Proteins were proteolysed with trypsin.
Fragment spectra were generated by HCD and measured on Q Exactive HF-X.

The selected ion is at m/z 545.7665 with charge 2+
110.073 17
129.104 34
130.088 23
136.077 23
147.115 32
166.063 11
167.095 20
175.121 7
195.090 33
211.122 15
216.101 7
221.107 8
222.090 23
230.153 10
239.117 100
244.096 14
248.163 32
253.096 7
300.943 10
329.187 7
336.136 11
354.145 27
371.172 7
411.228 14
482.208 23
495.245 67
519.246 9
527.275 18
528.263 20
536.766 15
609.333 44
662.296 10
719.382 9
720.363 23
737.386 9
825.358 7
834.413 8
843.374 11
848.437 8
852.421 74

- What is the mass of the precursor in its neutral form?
  The calculation (m/z − 1.00728) × 2 returns 1089.518 Da.

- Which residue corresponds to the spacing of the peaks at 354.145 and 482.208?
  A difference of 128.063 is observed; it matches glutamine (Q), residue mass 128.059.

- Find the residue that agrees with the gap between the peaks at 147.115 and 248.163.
  Difference 101.048, in line with threonine (T) (residue mass 101.048).

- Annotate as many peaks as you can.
  147.115 is y1 +K; 248.163 is y2 +T; 411.228 is y3 +Y; 609.333 is y5 +PT; 737.386 is y6 +Q; 852.421 is y7 +D; 495.245 is y8^2+ +H; 239.117 is b2 +TH; 354.145 is b3 +D; 482.208 is b4 +Q; 843.374 is b7 +PTY; 129.104 is y1-H2O; 130.088 is y1-NH3; 230.153 is y2-H2O; 719.382 is y6-H2O; 720.363 is y6-NH3; 834.413 is y7-H2O; 221.107 is b2-H2O; 336.136 is b3-H2O; 662.296 is b6-H2O; 825.358 is b7-H2O; 211.122 is a2; 536.766 is p-H2O^2+; 216.101 is internal DQ-CO; 244.096 is internal DQ; 253.096 is internal HD; 110.073 is immonium H; 136.077 is immonium Y

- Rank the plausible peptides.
  THDQPTYTK (99%)

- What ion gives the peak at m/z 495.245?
  The peak at m/z 495.245 is y8^2+: the last 8 residues (HDQPTYTK), charge 2+.

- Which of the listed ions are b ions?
  b2, b3, b4 and b7.